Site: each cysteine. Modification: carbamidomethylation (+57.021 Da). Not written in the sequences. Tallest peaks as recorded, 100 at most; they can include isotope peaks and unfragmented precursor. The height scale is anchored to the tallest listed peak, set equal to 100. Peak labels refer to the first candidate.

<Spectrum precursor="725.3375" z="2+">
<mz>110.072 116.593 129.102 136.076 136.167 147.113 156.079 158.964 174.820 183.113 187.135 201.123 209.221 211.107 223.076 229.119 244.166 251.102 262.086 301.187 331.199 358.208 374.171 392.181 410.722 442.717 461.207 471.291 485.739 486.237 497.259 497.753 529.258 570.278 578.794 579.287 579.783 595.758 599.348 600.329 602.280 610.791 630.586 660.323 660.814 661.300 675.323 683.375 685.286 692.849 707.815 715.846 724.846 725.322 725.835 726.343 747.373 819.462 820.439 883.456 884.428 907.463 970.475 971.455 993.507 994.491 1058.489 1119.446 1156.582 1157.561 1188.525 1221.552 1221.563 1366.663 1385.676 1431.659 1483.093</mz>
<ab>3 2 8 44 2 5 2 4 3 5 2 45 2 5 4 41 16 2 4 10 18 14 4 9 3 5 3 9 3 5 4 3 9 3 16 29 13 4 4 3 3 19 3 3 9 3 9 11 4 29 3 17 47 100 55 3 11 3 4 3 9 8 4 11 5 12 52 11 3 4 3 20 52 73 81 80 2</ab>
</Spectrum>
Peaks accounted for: 147.113 is y1 +K | 244.166 is y2 +P | 301.187 is y3 +G | 358.208 is y4 +G | 471.291 is y5 +L | 600.329 is y6 +Q(deam) | 747.373 is y7 +M(ox) | 884.428 is y8 +H | 442.717 is y8++ | 971.455 is y9 +S | 486.237 is y9++ | 1058.489 is y10 +S | 1221.552 is y11 +Y | 660.814 is y12++ +V | 229.119 is b2 +EV | 392.181 is b3 +Y | 129.102 is y1-H2O | 683.375 is y7-CH4SO | 410.722 is y8-CH4SO++ | 907.463 is y9-CH4SO | 994.491 is y10-CH4SO | 1157.561 is y11-CH4SO | 602.280 is y11-H2O++ | 211.107 is b2-H2O | 374.171 is b3-H2O | 461.207 is b4-H2O | 685.286 is b6-H2O | 201.123 is a2 | 110.072 is Imm-H | 136.076 is Imm-Y
Interpretation: EVYSSHM(ox)Q(deam)LGGPK - confident
Modifications: oxidation on M7 and deamidation on Q8; Elemental formula: C62H96N16O22S; Intensity explained: 34%; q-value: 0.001; Precursor neutral mass: 1448.660 Da; Order not shown by the fragments: none

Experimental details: Biological source: Arabidopsis thaliana. Sample details: strain: Col-0; material: root; treatment: biotin 150 µM, 1 h; extract: streptavidin pull-down of biotinylated proteins. Digestion protease: trypsin. These spectra were measured on Q Exactive HF. Fragments with a clear isotope pattern were recalculated as singly charged ions.